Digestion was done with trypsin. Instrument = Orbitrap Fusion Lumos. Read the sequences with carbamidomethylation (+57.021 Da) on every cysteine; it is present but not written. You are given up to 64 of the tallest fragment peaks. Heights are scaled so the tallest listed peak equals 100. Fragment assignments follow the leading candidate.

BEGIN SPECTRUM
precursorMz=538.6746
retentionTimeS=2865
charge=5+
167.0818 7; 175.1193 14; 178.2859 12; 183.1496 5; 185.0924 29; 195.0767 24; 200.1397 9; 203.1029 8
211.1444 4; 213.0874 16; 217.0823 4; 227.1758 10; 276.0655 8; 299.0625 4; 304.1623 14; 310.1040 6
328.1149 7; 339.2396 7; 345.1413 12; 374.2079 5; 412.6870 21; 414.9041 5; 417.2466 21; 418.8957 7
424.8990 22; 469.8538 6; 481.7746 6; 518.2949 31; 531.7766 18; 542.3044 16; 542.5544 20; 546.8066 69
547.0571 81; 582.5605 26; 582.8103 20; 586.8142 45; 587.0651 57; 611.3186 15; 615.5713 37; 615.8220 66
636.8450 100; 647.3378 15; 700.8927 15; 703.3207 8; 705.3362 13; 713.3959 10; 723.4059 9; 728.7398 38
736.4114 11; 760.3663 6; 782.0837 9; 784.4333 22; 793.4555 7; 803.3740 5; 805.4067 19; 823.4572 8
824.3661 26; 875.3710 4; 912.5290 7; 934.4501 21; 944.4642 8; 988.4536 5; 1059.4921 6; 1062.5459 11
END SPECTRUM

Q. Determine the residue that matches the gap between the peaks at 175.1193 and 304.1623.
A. The two peaks differ by 129.0430; this matches glutamate (E), residue mass 129.0426.

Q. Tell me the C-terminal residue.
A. R (arginine).

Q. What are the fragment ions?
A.
175.1193,y1 +R
304.1623,y2 +E
417.2466,y3 +I
518.2949,y4 +T
647.3378,y5 +E
805.4067,y7 +GT
934.4501,y8 +E
1062.5459,y9 +K
531.7766,y9(2+)
636.8450,y11(2+) +PL
424.8990,y11(3+)
700.8927,y12(2+) +K
736.4114,y13(2+) +A
728.7398,y20(3+)
782.0837,y21(3+) +C
784.4333,y14-NH3(2+)
213.0874,b2-H2O
328.1149,b3-H2O
203.1029,a2
339.2396,internal KPL

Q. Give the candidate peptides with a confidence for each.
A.
* ETDCGTDRGILAKPLKEGTETIER | very high

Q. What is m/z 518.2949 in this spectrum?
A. The signal at m/z 518.2949 corresponds to y4, namely the last 4 residues (TIER), charge 1+.

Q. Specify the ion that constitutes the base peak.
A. The signal at m/z 636.8450 is annotated y11(2+): the last 11 residues (PLKEGTETIER), charge 2+.

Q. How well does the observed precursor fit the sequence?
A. Error -0.8 ppm vs. calculated m/z 538.6750.